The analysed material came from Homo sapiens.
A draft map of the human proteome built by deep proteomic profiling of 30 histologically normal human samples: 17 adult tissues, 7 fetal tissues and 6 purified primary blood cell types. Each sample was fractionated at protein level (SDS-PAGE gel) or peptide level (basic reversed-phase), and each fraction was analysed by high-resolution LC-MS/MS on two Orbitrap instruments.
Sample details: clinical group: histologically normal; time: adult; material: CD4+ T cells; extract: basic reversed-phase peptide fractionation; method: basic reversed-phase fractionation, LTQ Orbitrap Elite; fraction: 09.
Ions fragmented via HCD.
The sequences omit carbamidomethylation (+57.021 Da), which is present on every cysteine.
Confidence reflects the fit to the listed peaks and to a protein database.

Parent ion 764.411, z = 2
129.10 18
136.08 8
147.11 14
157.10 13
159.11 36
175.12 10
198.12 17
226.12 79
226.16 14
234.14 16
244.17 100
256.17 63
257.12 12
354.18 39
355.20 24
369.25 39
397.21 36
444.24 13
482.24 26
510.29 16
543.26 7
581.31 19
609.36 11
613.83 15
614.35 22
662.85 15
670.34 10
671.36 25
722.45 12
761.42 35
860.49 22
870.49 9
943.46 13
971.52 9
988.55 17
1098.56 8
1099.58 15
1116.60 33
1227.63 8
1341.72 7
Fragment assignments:
| m/z | ion |
|---|---|
| 129.10 | y1-18 |
| 147.11 | y1 |
| 159.11 | a2 |
| 198.12 | internal-PQ-28 |
| 226.12 | internal-PQ |
| 226.16 | y2-18 |
| 244.17 | y2 |
| 256.17 | a3 |
| 257.12 | internal-QQ |
| 354.18 | internal-PQQ |
| 355.20 | y3-18 |
| 444.24 | y4 |
| 482.24 | internal-PQQQ |
| 581.31 | internal-PQQQV |
| 613.83 | y11-18(2+) |
| 614.35 | y6 |
| 662.85 | y12-17(2+) |
| 671.36 | y12(2+) |
| 761.42 | y7 |
| 860.49 | y8 |
| 971.52 | y9-17 |
| 988.55 | y9 |
| 1099.58 | y10-17 |
| 1116.60 | y10 |
| 1227.63 | y11-17 |
| 1341.72 | y12 |
Leading candidate: SVPQQQVFGLAEPK [high]
Mods: none
Calculated monoisotopic mass: 1526.8093 Da
Matched intensity: 77%
Backbone bonds with an ion: 9 of 13
Protein match: Spermatogenesis-associated protein 13 (SPATA13, Q96N96)
Taxon: Homo sapiens
Measured neutral mass: 1526.807 Da
Stretches of unproven order: S1-V2, P3-Q4, G9-L10, A11-E12